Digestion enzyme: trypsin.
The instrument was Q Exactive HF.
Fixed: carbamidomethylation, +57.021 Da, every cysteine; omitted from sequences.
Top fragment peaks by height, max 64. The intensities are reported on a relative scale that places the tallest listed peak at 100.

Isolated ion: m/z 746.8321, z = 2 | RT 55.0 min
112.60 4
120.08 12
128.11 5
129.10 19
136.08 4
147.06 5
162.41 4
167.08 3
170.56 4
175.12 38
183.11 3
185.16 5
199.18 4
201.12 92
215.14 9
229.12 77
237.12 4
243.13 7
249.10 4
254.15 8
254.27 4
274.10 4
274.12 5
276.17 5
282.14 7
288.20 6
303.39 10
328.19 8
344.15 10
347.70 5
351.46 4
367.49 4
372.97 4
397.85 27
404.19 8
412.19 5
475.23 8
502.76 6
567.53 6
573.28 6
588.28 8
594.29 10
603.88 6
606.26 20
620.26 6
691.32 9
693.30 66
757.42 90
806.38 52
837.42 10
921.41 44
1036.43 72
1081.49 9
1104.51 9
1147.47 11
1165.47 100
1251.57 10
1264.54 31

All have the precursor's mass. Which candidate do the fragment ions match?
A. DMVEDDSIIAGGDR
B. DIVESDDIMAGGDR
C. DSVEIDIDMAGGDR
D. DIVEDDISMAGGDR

D, which is DIVEDDISMAGGDR. Ion types: b and y; matched: 3 for A, 9 for B, 4 for C and 12 for D.

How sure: confident
Assignments:
175.12 y1
404.19 y4
475.23 y5
606.26 y6
693.30 y7
806.38 y8
921.41 y9
1036.43 y10
1165.47 y11
1264.54 y12
229.12 b2
328.19 b3
1147.47 y11-H2O
201.12 a2
344.15 VED internal